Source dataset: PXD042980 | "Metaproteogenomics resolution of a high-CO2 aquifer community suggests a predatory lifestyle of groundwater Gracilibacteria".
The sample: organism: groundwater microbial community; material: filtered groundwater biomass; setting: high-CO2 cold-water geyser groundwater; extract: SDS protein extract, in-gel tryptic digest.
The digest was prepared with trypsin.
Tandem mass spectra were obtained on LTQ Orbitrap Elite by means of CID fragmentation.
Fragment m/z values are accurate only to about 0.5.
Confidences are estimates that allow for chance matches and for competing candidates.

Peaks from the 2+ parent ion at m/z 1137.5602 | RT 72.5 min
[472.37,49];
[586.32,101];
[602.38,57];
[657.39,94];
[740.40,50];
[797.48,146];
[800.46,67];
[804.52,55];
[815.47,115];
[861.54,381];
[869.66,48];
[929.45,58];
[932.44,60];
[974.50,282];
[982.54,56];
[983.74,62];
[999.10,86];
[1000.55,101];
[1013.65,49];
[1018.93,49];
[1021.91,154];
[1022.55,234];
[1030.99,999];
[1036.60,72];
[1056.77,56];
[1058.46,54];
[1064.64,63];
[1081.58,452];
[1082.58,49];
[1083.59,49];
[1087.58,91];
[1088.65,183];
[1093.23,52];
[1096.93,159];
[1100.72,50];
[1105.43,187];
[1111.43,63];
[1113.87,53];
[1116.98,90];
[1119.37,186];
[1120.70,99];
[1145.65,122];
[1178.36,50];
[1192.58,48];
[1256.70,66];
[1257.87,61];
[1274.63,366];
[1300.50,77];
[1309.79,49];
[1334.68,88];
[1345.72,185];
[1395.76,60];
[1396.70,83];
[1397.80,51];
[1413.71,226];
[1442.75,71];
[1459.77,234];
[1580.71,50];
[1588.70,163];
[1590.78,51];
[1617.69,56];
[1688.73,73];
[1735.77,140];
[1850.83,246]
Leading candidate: VNPIDFENAEGNLGLANAM[+15.9949]LR, confident
Mods: oxidation on M19 | Formula: C97H156N28O33S | Error: -2.3 ppm | Bond coverage: 12 of 20 | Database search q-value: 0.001 | Neutral mass: 2273.106 Da | Order not shown by the fragments: V1-N2, P3-I4, L15-R21
Annotation:
m/z 1030.99: y19++
m/z 861.54: y8+
m/z 1274.63: y12+
m/z 974.50: y9+
m/z 1850.83: y17+
m/z 1459.77: y14+
m/z 1413.71: b13+
m/z 1345.72: y13+
m/z 1088.65: y10+
m/z 1588.70: y15+
m/z 797.48: b7-H2O+
m/z 1735.77: y16+
m/z 1145.65: y11+
m/z 815.47: b7+
m/z 1000.55: b9+
m/z 1396.70: b13-NH3+
m/z 1300.50: b12+
m/z 1256.70: y12-H2O+
m/z 1111.43: b10-H2O+
m/z 1257.87: y12-H2O+ iso1
m/z 1395.76: b13-H2O+
m/z 929.45: b8+
m/z 602.38: y5-H2O+
m/z 804.52: y7+
m/z 1397.80: b13-NH3+ iso1